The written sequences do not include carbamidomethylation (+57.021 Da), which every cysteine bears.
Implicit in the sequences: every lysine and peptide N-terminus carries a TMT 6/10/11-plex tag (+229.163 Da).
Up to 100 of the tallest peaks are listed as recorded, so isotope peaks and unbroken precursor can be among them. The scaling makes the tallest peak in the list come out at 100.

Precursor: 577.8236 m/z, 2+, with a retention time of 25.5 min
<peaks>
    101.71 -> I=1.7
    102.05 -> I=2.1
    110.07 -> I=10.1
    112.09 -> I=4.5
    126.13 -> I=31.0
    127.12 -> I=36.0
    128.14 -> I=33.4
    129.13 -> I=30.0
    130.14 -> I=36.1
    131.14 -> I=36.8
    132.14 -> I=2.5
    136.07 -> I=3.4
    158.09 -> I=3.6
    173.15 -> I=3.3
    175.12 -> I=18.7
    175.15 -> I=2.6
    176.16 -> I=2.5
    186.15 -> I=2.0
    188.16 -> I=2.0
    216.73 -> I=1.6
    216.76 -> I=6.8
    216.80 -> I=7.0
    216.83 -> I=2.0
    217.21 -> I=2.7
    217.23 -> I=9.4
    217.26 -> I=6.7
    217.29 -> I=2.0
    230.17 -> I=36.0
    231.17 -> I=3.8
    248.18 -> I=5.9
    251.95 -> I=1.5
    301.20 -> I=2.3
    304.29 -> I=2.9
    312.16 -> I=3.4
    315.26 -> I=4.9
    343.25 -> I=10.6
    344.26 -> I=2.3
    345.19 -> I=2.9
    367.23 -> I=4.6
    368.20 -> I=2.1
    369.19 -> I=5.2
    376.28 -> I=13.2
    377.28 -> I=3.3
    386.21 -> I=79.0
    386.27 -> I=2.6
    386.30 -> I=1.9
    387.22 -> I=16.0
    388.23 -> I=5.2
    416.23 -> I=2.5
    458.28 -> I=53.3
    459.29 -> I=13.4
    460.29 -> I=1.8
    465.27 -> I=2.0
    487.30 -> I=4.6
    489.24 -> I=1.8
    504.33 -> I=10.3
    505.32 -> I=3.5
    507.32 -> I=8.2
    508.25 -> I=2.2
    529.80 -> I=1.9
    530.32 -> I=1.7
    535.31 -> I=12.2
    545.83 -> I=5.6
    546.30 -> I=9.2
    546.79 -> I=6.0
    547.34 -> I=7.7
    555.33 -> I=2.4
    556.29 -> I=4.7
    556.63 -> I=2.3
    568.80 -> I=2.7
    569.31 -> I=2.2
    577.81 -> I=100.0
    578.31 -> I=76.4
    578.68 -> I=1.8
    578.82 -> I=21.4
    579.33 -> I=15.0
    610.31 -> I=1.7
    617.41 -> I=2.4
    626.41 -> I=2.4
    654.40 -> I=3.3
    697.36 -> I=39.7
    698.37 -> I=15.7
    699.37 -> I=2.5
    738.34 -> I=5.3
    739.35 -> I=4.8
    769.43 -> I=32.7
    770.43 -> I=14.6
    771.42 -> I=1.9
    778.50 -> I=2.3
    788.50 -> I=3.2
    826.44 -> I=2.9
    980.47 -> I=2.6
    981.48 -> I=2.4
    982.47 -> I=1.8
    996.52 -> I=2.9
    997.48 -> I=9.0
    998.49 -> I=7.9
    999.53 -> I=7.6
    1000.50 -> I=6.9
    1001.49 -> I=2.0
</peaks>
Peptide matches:
1. LDPVDGPGR (0.99)
Modifications: only the fixed ones
Elemental formula: C47[13C]4H84N13[15N]O16
Calculated monoisotopic mass: 1153.6294 Da
Error: +2.8 ppm
Cleavages seen: 6 of 8
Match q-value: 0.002
Residues whose order the peaks leave open: G6-G8
Peak identities: 386.21 [y4] | 458.28 [b2] | 697.36 [y7] | 131.14 [tag reporter] | 130.14 [tag reporter] | 230.17 [intact tag] | 127.12 [tag reporter] | 128.14 [tag reporter] | 769.43 [b5] | 126.13 [tag reporter] | 129.13 [tag reporter] | 175.12 [y1] | 387.22 [y4+i] | 698.37 [y7+i] | 770.43 [b5+i] | 459.29 [b2+i] | 343.25 [b1] | 369.19 [y4-NH3] | 315.26 [a1] | 112.09 [R-NH3 immonium] | 231.17 [intact tag+i] | 158.09 [y1-NH3] | 312.16 [y3-NH3] | 654.40 [b4] | 132.14 [tag reporter+i] | 699.37 [y7+2i] | 555.33 [b3] | 626.41 [a4] | 344.26 [b1+i] | 569.31 [parent-NH3^2] | 460.29 [b2+2i]

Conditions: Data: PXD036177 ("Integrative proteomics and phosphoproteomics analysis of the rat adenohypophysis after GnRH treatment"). The sample was taken from Rattus norvegicus. Sample conditions: material: adenohypophysis; multiplexed conditions: negative control and GnRH (gonadorelin) treated. Proteolysis was carried out with trypsin. Which instrument and fragmentation? Q Exactive HF and HCD.